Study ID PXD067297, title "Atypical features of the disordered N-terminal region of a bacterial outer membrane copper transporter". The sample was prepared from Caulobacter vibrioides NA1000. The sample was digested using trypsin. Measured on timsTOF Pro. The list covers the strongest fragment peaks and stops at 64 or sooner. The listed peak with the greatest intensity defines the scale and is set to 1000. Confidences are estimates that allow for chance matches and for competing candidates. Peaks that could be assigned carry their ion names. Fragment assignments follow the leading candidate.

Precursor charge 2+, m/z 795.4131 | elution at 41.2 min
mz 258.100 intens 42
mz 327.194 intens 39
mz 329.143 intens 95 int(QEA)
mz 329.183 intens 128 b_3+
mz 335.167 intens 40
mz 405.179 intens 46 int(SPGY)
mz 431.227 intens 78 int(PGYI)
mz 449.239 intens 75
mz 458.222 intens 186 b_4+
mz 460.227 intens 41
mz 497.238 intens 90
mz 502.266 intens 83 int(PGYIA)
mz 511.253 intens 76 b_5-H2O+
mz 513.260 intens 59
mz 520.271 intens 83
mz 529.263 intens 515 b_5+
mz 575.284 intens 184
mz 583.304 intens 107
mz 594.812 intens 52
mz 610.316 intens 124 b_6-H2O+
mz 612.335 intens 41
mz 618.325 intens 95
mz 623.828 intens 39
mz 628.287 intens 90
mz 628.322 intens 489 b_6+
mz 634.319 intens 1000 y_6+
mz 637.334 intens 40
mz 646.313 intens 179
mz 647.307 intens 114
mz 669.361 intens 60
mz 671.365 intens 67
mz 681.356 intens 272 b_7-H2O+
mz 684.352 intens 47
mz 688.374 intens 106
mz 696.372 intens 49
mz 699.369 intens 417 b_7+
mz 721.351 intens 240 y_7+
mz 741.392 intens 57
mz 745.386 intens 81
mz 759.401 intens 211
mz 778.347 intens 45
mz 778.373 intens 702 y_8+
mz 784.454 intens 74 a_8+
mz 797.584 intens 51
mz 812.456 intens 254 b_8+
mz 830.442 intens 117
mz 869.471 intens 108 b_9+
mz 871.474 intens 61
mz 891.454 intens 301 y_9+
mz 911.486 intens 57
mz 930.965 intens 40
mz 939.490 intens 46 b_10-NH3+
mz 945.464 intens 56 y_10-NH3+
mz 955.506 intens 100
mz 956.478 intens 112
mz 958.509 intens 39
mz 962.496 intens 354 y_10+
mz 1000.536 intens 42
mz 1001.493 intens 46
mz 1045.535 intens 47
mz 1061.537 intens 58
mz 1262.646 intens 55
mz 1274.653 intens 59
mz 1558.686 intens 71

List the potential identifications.
SIQEAVALGSPGYIAN
How sure: 0.99

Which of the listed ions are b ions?
b3, b4, b5, b6, b7, b8 and b9.

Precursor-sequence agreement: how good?
The m/z should be 795.4121 in theory, so the error is +1.2 ppm.